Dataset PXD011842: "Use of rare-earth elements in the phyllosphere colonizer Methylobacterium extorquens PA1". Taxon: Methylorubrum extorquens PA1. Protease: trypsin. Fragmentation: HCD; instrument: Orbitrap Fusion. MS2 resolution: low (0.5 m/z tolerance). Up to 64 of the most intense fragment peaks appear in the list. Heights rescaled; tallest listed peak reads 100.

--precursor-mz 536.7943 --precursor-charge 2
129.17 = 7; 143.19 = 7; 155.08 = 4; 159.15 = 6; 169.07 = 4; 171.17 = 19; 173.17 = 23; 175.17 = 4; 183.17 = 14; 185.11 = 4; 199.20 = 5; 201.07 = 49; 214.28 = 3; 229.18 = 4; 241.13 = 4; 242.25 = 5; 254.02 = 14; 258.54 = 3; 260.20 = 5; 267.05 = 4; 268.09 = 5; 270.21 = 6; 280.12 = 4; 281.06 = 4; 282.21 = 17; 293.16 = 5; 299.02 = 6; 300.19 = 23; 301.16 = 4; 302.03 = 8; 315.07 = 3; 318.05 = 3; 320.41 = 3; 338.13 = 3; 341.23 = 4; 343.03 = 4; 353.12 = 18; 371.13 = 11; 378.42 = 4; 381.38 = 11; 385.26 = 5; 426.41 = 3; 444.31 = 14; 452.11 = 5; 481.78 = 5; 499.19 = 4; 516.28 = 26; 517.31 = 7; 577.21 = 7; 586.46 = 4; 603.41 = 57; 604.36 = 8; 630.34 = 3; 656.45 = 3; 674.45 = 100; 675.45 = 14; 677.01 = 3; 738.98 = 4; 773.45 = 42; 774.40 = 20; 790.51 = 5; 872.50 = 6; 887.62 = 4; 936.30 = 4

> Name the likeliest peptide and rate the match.
EAVVASPIMR
P(correct): 0.99

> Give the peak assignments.
mz,ion
674.45,y6
603.41,y5
201.07,b2
773.45,y7
516.28,y4
300.19,b3
173.17,a2
774.40,y7 M+1
282.21,b3-H2O
675.45,y6 M+1
183.17,b2-H2O
371.13,a4
604.36,y5 M+1
517.31,y4 M+1
872.50,y8
175.17,y1
656.45,y6-H2O

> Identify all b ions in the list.
b2 and b3.

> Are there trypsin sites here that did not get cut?
None were missed.

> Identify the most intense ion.
The peak at m/z 674.45 belongs to y6, i.e. the last 6 residues (ASPIMR), charge 1+.